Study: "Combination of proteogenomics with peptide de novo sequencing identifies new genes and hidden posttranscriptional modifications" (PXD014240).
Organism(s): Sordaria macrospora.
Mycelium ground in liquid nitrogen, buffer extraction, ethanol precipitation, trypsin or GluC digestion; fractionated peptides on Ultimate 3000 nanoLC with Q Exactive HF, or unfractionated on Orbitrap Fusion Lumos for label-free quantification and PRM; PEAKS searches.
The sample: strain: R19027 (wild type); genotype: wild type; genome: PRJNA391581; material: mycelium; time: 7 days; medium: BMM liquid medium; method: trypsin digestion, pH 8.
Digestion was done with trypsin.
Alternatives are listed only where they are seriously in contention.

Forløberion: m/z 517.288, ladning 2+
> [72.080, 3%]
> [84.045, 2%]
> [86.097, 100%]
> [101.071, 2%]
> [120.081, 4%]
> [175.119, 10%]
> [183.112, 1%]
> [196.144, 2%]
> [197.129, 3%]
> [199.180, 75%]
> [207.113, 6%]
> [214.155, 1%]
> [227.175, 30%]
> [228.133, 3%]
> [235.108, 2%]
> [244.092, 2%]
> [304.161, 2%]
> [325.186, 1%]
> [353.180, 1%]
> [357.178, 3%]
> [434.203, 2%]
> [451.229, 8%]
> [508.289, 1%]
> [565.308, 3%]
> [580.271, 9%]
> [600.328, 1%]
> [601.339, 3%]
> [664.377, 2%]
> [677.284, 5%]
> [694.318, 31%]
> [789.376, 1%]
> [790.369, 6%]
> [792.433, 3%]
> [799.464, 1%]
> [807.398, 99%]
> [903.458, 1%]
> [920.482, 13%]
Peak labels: 175.119 (y1+), 304.161 (y2+), 451.229 (y3+), 580.271 (y4+), 694.318 (y5+), 807.398 (y6+), 920.482 (y7+), 227.175 (b2+), 434.203 (y3-NH3+), 677.284 (y5-NH3+), 790.369 (y6-NH3+), 903.458 (y7-NH3+), 199.180 (a2+), 228.133 (internal LN), 244.092 (internal NE), 357.178 (internal LNE), 84.045 (imm(E-H2O)), 86.097 (imm(L/I)), 120.081 (imm(F))
Best match: IILNEFER - 0.99
Elemental formula: C47H76N12O14; Calculated monoisotopic mass: 1032.5604 Da; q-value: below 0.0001; Species: Sordaria macrospora; Stretches of unproven order: none